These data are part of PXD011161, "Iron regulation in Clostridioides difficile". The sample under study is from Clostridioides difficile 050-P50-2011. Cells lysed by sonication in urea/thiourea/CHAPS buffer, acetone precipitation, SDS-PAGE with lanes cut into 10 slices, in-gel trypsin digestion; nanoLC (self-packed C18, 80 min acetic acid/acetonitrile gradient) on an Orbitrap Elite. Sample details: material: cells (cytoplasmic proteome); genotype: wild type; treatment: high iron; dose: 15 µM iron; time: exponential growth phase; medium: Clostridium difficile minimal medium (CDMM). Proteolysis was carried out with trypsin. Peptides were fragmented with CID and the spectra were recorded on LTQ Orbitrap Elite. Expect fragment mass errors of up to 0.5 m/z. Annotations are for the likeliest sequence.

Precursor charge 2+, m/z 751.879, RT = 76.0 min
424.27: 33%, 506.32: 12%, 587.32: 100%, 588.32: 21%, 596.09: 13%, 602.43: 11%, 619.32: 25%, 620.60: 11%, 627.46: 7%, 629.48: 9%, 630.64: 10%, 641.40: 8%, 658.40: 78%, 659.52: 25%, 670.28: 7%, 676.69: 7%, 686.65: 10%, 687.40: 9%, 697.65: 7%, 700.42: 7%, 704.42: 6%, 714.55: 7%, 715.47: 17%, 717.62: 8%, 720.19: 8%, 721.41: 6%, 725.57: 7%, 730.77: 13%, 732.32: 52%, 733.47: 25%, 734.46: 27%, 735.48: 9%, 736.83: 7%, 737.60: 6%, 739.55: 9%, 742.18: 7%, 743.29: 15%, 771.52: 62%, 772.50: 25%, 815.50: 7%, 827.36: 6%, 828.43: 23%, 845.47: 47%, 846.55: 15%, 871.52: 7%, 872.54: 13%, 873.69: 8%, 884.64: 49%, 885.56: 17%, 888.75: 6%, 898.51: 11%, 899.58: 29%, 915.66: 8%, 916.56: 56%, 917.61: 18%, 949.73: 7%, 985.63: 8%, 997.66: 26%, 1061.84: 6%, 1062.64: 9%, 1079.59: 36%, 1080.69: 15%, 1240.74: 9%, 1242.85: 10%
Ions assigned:
y4: 587.32
y5: 658.40
y6: 771.52
b8: 916.56
b6: 732.32
y7: 884.64
b7: 845.47
b9: 1079.59
y3: 424.27
b8-NH3: 899.58
y8: 997.66
b6 M+1: 733.47
y6 M+1: 772.50
y5 M+1: 659.52
b5: 619.32
b7-NH3: 828.43
y4 M+1: 588.32
b8 M+1: 917.61
y7 M+1: 885.56
b6-NH3: 715.47
b7 M+1: 846.55
b9 M+1: 1080.69
b4: 506.32
b8-H2O: 898.51
b5-NH3: 602.43
y10: 1240.74
b9-NH3: 1062.64
y5-NH3: 641.40
a6: 704.42
Peptide matches:
- DFNELLLAYYNK (confidence 99%)
PTMs: none
Elemental formula: C71H103N15O21
Intensity explained: 73%
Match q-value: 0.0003
From protein: DNA-directed RNA polymerase subunit beta' (rpoC, Q18CF3)
Residues: 519-530
Observed mass: 1501.743 Da
Order not fixed by the main ion series: D1-F2, N3-E4, Y10-K12